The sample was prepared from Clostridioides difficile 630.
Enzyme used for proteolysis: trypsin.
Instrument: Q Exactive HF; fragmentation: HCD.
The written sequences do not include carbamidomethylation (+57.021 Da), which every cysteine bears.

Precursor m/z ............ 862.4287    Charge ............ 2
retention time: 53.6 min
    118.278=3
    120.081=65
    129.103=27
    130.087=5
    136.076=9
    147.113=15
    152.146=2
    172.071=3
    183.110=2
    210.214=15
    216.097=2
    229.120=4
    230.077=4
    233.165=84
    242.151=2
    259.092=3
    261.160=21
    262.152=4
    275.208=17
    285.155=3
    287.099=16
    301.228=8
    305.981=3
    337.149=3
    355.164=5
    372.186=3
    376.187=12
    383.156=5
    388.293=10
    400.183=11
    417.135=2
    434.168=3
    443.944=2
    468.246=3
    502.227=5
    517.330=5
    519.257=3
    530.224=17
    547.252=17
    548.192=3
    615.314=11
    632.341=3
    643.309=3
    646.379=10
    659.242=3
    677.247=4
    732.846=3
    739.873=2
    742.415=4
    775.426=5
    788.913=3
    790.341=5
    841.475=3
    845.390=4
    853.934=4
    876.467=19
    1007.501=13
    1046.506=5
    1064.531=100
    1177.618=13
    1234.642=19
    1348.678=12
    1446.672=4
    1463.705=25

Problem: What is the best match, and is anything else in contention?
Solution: FIDNGIGMTEEEIKK - confident, 99%

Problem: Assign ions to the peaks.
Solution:
1064.531 y9
233.165 a2
120.081 immonium F
129.103 y1-H2O
1463.705 y13
261.160 b2
1234.642 y11
876.467 y7
547.252 b5
275.208 y2
530.224 b5-NH3
287.099 DNG internal
147.113 y1
1007.501 y8
1177.618 y10
376.187 b3
1348.678 y12
400.183 IDNG internal
388.293 y3
646.379 y5
775.426 y6
517.330 y4
130.087 y1-NH3
230.077 DN internal
1446.672 y13-NH3
229.120 ID internal
643.309 b6-NH3
172.071 NG internal
285.155 NGI internal
259.092 EE internal
519.257 a5